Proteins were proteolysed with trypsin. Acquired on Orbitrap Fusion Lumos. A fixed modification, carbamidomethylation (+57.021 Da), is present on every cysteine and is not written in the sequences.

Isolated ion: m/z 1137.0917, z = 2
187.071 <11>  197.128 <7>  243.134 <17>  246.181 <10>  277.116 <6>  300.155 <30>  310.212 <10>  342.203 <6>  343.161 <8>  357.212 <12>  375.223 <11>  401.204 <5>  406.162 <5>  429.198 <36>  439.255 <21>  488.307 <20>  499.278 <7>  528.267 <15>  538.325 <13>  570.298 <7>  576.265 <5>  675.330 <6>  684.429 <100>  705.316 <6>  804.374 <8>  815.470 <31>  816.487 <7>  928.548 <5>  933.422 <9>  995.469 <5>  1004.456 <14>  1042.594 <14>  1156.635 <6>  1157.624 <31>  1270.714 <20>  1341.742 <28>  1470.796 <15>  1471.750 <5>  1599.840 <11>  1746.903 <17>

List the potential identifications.
DALEVFEEAINNIMPVLEVK (99%)

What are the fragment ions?
187.071 b2, 197.128 int PV, 243.134 int LE, 246.181 y2, 277.116 int FE, 300.155 b3, 310.212 int PVL, 342.203 int LEV, 357.212 y3-18, 375.223 y3, 401.204 a4, 406.162 int FEE, 429.198 b4, 439.255 int PVLE, 488.307 y4, 528.267 b5, 538.325 int PVLEV, 675.330 b6, 684.429 y6, 804.374 b7, 815.470 y7, 928.548 y8, 933.422 b8, 1004.456 b9, 1042.594 y9, 1156.635 y10

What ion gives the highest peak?
The ion y6 accounts for m/z 684.429: the last 6 residues (PVLEVK), charge 1+.